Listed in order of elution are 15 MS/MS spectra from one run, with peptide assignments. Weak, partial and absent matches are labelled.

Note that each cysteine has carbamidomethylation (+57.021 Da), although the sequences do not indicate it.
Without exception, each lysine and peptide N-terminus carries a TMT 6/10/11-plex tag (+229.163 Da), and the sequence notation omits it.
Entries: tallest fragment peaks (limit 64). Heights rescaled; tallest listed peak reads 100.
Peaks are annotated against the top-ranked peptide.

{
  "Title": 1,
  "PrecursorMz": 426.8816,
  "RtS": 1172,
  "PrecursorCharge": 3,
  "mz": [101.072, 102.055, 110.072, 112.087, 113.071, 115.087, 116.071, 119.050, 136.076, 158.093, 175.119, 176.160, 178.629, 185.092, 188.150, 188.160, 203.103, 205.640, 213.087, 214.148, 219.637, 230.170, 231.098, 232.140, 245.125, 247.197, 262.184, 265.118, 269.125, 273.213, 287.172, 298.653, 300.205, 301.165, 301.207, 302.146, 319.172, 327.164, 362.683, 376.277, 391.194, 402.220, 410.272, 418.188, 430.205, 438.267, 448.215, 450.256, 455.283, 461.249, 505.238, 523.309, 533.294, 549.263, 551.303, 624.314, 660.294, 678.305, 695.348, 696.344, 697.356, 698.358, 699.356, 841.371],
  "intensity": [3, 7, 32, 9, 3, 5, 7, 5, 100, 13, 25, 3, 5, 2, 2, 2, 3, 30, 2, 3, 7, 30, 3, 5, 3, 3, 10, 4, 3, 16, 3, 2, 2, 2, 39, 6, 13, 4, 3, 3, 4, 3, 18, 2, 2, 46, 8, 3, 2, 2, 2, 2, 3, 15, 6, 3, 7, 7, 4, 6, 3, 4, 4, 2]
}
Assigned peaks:
102.06,Imm-E
110.07,Imm-H
112.09,Imm-R-NH3
136.08,Imm-Y
158.09,y1-NH3
175.12,y1
203.10,int(ET-CO)
213.09,int(ET-H2O)
219.64,b2++
230.17,whole tag
231.10,int(ET)
245.13,y2-NH3
273.21,a1
301.17,b3++
301.21,b1
302.15,y3-NH3
319.17,y3
410.27,a2
430.21,y4-H2O
438.27,b2
448.22,y4
549.26,y5
660.29,y6-H2O
678.31,y6
841.37,y7
ID: AHYETEGSR
Posterior probability: 99%
Alternatives: n/a

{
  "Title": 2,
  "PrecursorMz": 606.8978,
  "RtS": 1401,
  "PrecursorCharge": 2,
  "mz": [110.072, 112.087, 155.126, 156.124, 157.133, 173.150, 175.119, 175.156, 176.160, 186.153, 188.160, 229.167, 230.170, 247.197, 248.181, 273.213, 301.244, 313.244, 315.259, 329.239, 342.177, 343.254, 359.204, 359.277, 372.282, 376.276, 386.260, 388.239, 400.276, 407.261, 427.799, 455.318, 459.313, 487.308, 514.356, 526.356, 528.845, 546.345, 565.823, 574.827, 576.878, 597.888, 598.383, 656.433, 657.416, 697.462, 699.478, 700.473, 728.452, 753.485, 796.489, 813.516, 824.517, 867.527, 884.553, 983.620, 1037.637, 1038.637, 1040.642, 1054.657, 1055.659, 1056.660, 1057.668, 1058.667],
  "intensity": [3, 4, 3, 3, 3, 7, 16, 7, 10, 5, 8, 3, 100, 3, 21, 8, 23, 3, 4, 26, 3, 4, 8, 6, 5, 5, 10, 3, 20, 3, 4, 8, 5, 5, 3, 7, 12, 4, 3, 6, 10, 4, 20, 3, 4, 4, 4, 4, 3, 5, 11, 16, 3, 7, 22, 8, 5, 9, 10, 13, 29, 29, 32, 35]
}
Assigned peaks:
112.09,Imm-R-NH3
175.12,y1
230.17,whole tag
301.24,a1
329.24,b1
342.18,y3-NH3
359.20,y3
372.28,a2
400.28,b2
407.26,y5++
427.80,b4++
526.36,int(APK)
597.89,p-H2O++
598.38,p-NH3++
796.49,y5-NH3
813.52,y5
867.53,y6-NH3
884.55,y6
ID: VAPKPSR
Posterior probability: 75%
Alternatives: n/a

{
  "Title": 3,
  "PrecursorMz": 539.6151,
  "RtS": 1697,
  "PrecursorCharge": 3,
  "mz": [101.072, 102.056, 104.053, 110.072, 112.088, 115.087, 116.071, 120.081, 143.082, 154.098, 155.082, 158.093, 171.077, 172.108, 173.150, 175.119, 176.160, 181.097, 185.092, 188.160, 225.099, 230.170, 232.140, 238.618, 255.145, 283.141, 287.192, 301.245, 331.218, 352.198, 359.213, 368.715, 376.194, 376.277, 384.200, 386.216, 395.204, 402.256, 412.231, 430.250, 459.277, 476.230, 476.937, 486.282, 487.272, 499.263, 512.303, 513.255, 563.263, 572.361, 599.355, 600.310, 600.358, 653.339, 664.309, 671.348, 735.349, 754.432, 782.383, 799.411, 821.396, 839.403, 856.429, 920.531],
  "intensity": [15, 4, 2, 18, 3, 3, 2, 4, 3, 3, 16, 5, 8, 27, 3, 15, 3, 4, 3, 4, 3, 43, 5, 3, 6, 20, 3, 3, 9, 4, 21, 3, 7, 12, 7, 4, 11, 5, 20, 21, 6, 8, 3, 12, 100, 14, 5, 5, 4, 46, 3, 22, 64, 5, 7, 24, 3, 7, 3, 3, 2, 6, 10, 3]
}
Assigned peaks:
101.07,Imm-Q
102.06,Imm-E
104.05,Imm-M
112.09,Imm-R-NH3
155.08,int(PG)
158.09,y1-NH3
175.12,y1
185.09,int(SP)
230.17,whole tag
232.14,y2
238.62,y4++
283.14,int(PGQ)
331.22,a1
359.21,b1
402.26,a2
412.23,y4-CH4SO
430.25,b2
459.28,a3
476.23,y4
487.27,b3
499.26,y5-CH4SO
563.26,y5
572.36,a4
600.31,y6-CH4SO
600.36,b4
664.31,y6
671.35,y7-CH4SO
735.35,y7
754.43,b6
799.41,y8-CH4SO
856.43,y9-CH4SO
ID: EAGLPGQATSPM[Oxidation]GR
Posterior probability: 99%
Alternatives: n/a
Taxon: Mus musculus

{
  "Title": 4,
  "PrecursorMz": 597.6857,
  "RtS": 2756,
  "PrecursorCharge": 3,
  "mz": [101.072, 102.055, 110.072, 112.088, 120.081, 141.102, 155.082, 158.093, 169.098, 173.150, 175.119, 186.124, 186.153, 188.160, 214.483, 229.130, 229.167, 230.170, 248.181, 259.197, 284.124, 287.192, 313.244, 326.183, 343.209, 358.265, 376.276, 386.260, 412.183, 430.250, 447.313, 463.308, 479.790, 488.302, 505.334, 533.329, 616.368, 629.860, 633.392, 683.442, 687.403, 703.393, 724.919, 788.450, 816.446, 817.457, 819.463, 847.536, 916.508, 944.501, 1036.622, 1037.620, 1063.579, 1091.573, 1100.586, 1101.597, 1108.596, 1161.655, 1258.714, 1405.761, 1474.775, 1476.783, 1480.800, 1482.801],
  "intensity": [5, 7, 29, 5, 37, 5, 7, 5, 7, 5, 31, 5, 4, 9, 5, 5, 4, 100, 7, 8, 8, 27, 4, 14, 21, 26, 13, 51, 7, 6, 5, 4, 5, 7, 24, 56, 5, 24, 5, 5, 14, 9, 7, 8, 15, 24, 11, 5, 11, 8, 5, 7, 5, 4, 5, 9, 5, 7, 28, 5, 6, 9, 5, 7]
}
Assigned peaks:
101.07,Imm-Q
102.06,Imm-E
112.09,Imm-R-NH3
120.08,Imm-F
141.10,int(PA-CO)
155.08,int(PG)
158.09,y1-NH3
169.10,int(PA)
175.12,y1
229.13,y2-NH3
230.17,whole tag
259.20,a1
284.12,int(PGE)
287.19,b1
326.18,y3-NH3
343.21,y3
358.27,a2
386.26,b2
412.18,int(PGEQ)
479.79,y6-NH3++
488.30,y6++
505.33,a3
533.33,b3
629.86,y9++
633.39,int(QFK)
683.44,y4-NH3
687.40,b5
703.39,y10++
724.92,b9++
788.45,a6
816.45,b6
847.54,y5
916.51,a7
944.50,b7
1063.58,a8
1091.57,b8
1161.66,y8
1258.71,y9
ID: GVFPGEQFKPAR
Posterior probability: 99%
Alternatives: n/a
Taxon: Mus musculus

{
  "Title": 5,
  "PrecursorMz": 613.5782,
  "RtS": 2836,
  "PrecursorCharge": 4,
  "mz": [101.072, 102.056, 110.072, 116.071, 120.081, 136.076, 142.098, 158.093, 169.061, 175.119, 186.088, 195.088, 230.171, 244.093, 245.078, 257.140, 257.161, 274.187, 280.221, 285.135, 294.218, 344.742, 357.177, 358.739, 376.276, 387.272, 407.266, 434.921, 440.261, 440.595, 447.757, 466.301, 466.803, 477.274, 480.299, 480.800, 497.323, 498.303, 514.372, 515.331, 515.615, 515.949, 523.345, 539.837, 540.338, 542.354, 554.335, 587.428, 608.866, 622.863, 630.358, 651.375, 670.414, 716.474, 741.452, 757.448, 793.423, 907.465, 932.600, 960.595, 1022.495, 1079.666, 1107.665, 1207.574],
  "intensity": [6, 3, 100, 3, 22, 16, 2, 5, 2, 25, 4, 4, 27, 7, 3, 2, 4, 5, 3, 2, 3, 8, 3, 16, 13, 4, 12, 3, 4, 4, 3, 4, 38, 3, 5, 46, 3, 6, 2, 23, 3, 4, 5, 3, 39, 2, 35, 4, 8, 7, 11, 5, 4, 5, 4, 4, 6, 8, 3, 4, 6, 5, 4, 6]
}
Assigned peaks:
101.07,Imm-Q
102.06,Imm-E
110.07,Imm-H
120.08,Imm-F
136.08,Imm-Y
158.09,y1-NH3
175.12,y1
186.09,int(GQ)
195.09,int(HG)
230.17,whole tag
244.09,int(QD)
257.14,int(FH-CO)
257.16,y2-NH3
274.19,y2
285.14,int(FH)
294.22,b1++
357.18,int(DQL)
358.74,b2++
387.27,y3
407.27,b3++
477.27,b8+++
480.80,b4++
497.32,y4-H2O
498.30,y4-NH3
515.33,y4
515.62,b9+++
515.95,b9+++ isotope
554.34,b5++
587.43,b1
622.86,b6++
630.36,y5
651.38,b7++
716.47,b2
793.42,y6
907.47,y7
932.60,a4
960.60,b4
1022.50,y8
1079.67,a5
1107.67,b5
1207.57,y10
ID: KEPFFHGQDNYDQLVR
Posterior probability: 99%
Alternatives: n/a
Taxon: Mus musculus

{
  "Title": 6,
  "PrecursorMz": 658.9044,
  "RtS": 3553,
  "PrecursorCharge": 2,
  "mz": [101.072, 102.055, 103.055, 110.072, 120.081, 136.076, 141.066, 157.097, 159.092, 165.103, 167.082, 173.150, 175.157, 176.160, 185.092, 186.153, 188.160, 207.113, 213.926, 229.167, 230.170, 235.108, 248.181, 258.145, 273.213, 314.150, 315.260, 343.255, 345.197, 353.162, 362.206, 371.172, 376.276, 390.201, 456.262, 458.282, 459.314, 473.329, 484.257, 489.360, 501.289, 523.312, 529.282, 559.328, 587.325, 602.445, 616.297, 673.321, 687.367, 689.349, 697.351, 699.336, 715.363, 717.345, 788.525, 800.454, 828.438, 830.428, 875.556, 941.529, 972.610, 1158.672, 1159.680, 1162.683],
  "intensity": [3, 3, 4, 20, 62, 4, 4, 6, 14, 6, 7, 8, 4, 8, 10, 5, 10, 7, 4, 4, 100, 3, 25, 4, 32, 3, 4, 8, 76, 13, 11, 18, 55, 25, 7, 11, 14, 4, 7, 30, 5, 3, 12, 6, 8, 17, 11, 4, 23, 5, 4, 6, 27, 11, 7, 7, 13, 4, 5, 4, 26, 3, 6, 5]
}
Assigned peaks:
159.09,Imm-W
230.17,whole tag
345.20,b1
353.16,int(PSW-H2O)
371.17,int(PSW)
376.28,y1
484.26,int(PSWI)
489.36,y2
501.29,a3
529.28,b3
602.45,y3
687.37,a4
697.35,b4-H2O
715.36,b4
788.53,y4
800.45,a5
828.44,b5
875.56,y5
941.53,b6
972.61,y6
ID: DPSWIIK
Posterior probability: 99%
Alternatives: n/a
Taxon: Mus musculus

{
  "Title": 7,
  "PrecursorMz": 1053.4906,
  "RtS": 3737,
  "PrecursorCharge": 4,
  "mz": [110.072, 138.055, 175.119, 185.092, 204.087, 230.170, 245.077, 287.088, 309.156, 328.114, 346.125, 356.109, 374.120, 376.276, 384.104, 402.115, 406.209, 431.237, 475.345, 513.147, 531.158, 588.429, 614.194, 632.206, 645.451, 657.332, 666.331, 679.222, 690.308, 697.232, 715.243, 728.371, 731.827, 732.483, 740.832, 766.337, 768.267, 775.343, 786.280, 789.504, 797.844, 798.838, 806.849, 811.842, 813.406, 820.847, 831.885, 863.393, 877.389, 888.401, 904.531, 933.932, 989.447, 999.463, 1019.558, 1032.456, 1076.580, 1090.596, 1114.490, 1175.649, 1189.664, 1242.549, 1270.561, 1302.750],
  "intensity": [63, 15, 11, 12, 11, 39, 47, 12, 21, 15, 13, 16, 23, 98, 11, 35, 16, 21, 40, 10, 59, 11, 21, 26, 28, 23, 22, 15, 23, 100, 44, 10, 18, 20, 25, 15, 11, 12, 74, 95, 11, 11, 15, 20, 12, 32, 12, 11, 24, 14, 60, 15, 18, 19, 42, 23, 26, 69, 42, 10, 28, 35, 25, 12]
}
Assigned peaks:
110.07,Imm-H
175.12,y1
230.17,whole tag
309.16,int(PPN)
406.21,int(PPPN)
431.24,y4
657.33,y6
666.33,b4
690.31,b10++
728.37,y7
731.83,b11-H2O++
740.83,b11++
811.84,b12-H2O++
813.41,b5
820.85,b12++
877.39,b13++
888.40,y8
933.93,b14++
989.45,y9
999.46,b7
1032.46,y19++
1114.49,b8
1242.55,b9
1270.56,y12
ID: SGYEFADDQHTCILIAPPPNPCLDGSHTCAPEGQAR
Posterior probability: 99%
Alternatives: n/a

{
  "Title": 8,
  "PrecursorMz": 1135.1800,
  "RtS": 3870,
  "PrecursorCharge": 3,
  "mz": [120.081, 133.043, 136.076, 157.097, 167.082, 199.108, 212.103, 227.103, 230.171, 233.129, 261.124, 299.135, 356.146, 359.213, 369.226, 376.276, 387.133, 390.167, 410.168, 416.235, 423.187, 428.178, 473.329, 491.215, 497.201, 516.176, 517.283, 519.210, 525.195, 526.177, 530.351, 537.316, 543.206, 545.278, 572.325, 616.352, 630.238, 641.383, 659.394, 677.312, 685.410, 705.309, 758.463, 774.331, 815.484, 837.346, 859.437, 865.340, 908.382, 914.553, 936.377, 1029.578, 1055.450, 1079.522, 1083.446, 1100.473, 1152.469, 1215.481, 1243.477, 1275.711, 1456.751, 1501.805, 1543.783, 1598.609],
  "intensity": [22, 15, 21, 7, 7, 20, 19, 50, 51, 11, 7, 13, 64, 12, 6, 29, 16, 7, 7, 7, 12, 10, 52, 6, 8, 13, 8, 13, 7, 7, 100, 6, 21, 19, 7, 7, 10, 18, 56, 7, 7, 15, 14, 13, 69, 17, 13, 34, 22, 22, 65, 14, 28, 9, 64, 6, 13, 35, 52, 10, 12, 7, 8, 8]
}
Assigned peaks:
120.08,Imm-F
133.04,Imm-C(cam)
136.08,Imm-Y
157.10,int(VG)
199.11,int(PE-CO)
212.10,int(PN)
227.10,int(PE)
230.17,whole tag
299.14,int(SPN)
356.15,int(PEE)
359.21,b1
376.28,y1
387.13,int(CPE)
416.24,b2
428.18,int(PNSE)
473.33,y2
516.18,int(CPEE)
517.28,a3
519.21,int(PEEY)
530.35,y3
543.21,int(PNSED)
545.28,b3
641.38,y4-H2O
659.39,y4
677.31,a4
705.31,b4
758.46,y5
815.48,y6
837.35,a5
865.34,b5
908.38,a6
914.55,y7
936.38,b6
1029.58,y8
1055.45,a7
1083.45,b7
1215.48,a8
1243.48,b8
1456.75,y12
1543.78,y13
1598.61,b11
ID: EGECCAFCPEEYVSPNSEDVGVEGPK
Posterior probability: 99%
Alternatives: n/a
Taxon: Mus musculus

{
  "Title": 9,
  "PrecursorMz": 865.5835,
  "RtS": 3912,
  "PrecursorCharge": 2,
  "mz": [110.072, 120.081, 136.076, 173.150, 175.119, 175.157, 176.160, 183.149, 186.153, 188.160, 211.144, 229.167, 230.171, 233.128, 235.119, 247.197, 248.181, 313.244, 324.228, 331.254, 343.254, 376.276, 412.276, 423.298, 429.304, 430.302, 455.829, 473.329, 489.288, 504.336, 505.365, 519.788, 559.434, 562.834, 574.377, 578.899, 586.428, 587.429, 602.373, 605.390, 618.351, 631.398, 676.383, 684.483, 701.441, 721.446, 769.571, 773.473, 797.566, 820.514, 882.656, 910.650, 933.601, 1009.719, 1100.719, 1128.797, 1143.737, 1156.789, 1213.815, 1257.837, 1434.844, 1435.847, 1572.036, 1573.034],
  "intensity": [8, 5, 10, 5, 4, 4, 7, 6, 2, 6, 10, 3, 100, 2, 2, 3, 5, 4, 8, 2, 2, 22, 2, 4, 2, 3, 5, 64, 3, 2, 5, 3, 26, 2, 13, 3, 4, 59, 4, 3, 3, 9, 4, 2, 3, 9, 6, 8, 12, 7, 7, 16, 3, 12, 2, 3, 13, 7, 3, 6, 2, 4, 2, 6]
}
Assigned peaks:
120.08,Imm-F
183.15,int(PL-CO)
211.14,int(PL)
230.17,whole tag
324.23,int(PLI)
376.28,y1
423.30,int(PLIV)
455.83,b4++
473.33,y2
505.37,b5++
559.43,a1
574.38,y3
578.90,b6++
587.43,b1
684.48,b2
721.45,y4
769.57,a3
797.57,b3
820.51,y5
882.66,a4
910.65,b4
933.60,y6
1009.72,b5
1128.80,a6
1143.74,y8
1156.79,b6
1257.84,b7
ID: KPLIVFTPK
Posterior probability: 99%
Alternatives: n/a

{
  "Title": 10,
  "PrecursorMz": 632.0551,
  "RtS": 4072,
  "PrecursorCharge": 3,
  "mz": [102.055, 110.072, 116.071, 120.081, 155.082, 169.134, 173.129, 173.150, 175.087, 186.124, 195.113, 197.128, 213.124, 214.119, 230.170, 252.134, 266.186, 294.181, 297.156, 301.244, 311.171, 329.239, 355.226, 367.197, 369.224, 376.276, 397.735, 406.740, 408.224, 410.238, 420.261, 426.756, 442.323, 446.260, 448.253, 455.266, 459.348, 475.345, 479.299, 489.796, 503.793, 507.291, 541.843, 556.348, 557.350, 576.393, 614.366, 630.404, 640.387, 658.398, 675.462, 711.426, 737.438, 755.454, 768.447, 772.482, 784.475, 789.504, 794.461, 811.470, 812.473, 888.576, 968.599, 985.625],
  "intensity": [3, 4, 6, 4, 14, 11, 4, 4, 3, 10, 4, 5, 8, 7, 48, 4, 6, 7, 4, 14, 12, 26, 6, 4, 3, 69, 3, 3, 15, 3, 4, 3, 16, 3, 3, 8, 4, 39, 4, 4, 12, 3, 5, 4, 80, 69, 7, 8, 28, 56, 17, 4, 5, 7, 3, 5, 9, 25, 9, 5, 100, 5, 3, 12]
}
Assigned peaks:
155.08,int(PG)
169.13,int(PV-CO)
186.12,int(VN-CO)
195.11,int(PP)
197.13,int(PV)
214.12,int(VN)
230.17,whole tag
252.13,int(PGP)
294.18,int(PPV)
301.24,a1
311.17,int(PVN)
329.24,b1
376.28,y1
408.22,int(PPVN)
410.24,int(PVNV)
442.32,b2
448.25,int(PGPPV)
475.35,y2
507.29,int(PPVNV)
541.84,y8++
557.35,b3
576.39,y3
630.40,a4
640.39,b4-H2O
658.40,b4
675.46,y4
737.44,b5-H2O
755.45,b5
772.48,y5-NH3
784.48,a6
789.50,y5
794.46,b6-H2O
812.47,b6
888.58,y6
968.60,y7-NH3
985.63,y7
ID: VLDTPGPPVNVTVK
Posterior probability: 99%
Alternatives: n/a
Taxon: Mus musculus

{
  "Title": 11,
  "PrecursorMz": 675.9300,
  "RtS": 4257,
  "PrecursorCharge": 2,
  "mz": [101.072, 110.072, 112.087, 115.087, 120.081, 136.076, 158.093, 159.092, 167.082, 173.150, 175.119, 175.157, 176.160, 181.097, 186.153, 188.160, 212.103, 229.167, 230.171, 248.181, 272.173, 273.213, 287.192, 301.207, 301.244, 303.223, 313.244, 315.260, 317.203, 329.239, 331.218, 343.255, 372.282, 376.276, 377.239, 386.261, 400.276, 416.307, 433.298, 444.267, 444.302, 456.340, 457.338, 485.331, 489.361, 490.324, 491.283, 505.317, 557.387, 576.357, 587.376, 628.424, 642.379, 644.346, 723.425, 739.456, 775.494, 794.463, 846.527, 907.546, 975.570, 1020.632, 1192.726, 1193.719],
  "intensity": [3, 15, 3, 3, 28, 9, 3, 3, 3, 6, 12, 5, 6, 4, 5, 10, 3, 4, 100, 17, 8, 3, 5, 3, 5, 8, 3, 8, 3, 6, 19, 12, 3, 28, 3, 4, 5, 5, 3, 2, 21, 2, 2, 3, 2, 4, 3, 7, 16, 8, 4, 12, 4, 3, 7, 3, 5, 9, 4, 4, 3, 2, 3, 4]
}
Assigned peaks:
120.08,Imm-F
230.17,whole tag
303.22,a1
331.22,b1
376.28,y1
416.31,a2
444.30,b2
505.32,y2
557.39,b3
576.36,y3
628.42,b4
723.43,y4
775.49,b5
794.46,y5
846.53,b6
907.55,y6
975.57,b7
1020.63,y7
ID: TLLAFAEK
Posterior probability: 90%
Alternatives: n/a
Taxon: Mus musculus

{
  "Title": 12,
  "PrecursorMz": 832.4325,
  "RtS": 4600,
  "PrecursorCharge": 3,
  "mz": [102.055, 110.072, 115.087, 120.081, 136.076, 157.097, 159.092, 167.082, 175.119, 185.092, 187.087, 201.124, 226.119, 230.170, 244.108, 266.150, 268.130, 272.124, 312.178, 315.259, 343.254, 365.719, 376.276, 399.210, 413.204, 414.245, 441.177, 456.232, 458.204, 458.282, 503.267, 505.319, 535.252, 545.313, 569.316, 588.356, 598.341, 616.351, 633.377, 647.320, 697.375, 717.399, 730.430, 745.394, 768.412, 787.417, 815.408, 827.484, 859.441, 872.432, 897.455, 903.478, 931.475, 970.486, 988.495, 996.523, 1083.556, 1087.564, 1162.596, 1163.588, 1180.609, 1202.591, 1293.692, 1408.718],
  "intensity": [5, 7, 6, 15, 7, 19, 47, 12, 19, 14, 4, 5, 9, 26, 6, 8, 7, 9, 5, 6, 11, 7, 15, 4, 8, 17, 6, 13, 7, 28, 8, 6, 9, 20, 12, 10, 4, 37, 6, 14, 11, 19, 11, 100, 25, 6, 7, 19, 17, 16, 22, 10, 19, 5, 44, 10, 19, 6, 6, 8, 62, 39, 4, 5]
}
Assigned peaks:
102.06,Imm-E
110.07,Imm-H
157.10,int(GV)
159.09,Imm-W
167.08,int(PS-H2O)
175.12,y1
185.09,int(PS)
230.17,whole tag
244.11,int(WG)
272.12,int(GVD)
312.18,y2
315.26,a1
343.25,b1
399.21,y3
413.20,int(DLPS)
456.23,y4
458.20,int(WGVD)
458.28,b2
545.31,b3
569.32,y5
588.36,a4
598.34,b4-H2O
616.35,b4
697.38,y6
717.40,a5
745.39,b5
768.41,y7
897.46,y8
903.48,a6
931.48,b6
970.49,b7-H2O
988.50,b7
996.52,y9
1083.56,y10
1087.56,b8
1162.60,y11-H2O
1163.59,y11-NH3
1180.61,y11
1202.59,b9
1293.69,y12
1408.72,y13
ID: IDSAEWGVDLPSVEAQLGSHR
Posterior probability: 99%
Alternatives: n/a
Taxon: Mus musculus

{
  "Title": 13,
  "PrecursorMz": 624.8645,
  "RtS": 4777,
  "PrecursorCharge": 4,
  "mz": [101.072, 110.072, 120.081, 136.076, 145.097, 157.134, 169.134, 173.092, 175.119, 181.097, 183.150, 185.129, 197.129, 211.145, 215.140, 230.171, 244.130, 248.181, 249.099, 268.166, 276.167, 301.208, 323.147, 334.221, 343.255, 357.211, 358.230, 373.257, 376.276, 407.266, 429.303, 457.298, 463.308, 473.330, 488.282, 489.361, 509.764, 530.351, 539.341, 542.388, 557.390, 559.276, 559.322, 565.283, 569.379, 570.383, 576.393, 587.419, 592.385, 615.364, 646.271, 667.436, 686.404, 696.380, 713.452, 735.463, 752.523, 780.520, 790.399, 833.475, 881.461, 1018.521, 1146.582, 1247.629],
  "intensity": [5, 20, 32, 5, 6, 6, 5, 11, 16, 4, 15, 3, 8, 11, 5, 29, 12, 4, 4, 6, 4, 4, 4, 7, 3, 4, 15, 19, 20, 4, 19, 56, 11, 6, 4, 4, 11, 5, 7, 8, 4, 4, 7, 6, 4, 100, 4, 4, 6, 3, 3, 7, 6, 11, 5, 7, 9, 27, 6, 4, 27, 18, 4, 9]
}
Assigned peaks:
101.07,Imm-Q
110.07,Imm-H
145.10,int(TA-CO)
157.13,int(AI-CO)
173.09,int(TA)
175.12,y1
183.15,int(LP-CO)
185.13,int(AI)
197.13,int(LT-H2O)
211.15,int(LP)
215.14,int(LT)
230.17,whole tag
244.13,int(TAA)
301.21,b1
323.15,int(QHG)
358.23,b2
373.26,y3
429.30,a3
457.30,b3
488.28,y4
509.76,y9++
542.39,a4
559.32,y5
565.28,y10-NH3++
570.38,b4
667.44,b5
696.38,y6
752.52,a6
780.52,b6
881.46,y8
1018.52,y9
1146.58,y10
1247.63,y11
ID: AGVLPLLTAAITQHGQHADVVR
Posterior probability: 99%
Alternatives: n/a
Taxon: Mus musculus

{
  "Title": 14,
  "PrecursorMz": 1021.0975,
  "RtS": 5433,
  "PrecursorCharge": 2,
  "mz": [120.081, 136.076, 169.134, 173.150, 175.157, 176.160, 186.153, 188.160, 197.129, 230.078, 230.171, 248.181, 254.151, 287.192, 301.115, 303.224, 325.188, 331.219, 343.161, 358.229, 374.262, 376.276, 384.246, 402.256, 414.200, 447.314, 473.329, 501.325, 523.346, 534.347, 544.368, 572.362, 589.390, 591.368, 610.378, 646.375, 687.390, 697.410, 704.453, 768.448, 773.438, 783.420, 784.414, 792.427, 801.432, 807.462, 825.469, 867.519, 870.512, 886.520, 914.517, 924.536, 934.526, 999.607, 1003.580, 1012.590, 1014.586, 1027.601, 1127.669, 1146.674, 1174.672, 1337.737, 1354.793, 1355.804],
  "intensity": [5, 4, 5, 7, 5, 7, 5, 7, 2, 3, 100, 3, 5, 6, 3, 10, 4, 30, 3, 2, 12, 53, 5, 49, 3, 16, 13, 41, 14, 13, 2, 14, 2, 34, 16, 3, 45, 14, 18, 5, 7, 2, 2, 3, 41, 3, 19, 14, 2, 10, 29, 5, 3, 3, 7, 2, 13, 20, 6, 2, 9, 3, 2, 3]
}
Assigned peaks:
120.08,Imm-F
136.08,Imm-Y
230.08,int(DN)
230.17,whole tag
301.12,int(ADN)
303.22,a1
331.22,b1
343.16,int(DNL)
374.26,a2
376.28,y1
384.25,b2-H2O
402.26,b2
414.20,int(ADNL)
447.31,y2
473.33,a3
501.33,b3
534.35,y3
544.37,a4
572.36,b4
591.37,y4
687.39,b5
704.45,y5
773.44,a6
783.42,b6-H2O
784.41,b6-NH3
801.43,b6
867.52,y6
886.52,a7
914.52,b7
999.61,a8
1014.59,y7
1027.60,b8
1127.67,y8
1146.67,a9
1174.67,b9
1337.74,b10
1354.79,y10
1355.80,y10 isotope
ID: TAVADNLLFYLGSAK
Posterior probability: 99%
Alternatives: n/a
Taxon: Mus musculus

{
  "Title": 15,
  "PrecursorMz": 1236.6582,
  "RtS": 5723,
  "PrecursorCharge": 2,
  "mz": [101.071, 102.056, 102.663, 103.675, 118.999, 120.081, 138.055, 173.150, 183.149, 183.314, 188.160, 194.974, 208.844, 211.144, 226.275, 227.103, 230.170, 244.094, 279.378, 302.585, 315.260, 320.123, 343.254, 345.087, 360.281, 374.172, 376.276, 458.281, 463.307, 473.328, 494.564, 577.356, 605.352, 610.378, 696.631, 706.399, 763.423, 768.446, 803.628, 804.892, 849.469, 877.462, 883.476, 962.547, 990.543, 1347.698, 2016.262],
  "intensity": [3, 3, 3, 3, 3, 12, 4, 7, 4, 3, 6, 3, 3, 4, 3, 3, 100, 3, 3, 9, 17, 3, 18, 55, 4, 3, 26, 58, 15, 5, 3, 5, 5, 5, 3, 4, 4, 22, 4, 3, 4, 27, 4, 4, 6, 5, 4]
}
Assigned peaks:
102.06,Imm-E
120.08,Imm-F
230.17,whole tag
315.26,a1
343.25,b1
376.28,y1
458.28,b2
463.31,y2
577.36,a3
605.35,b3
610.38,y3
706.40,b4
763.42,b5
768.45,y5
849.47,a6
877.46,b6
883.48,y6
962.55,a7
990.54,b7
1347.70,b10
ID: LDFTGNLIEDIEDGTFSK
Posterior probability: 99%
Alternatives: n/a
Taxon: Mus musculus

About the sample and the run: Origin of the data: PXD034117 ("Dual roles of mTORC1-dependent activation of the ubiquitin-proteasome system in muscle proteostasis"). Material from Mus musculus was analysed. Conditions of this sample: material: skeletal muscle. Digestion: trypsin. Source instrument: Q Exactive HF.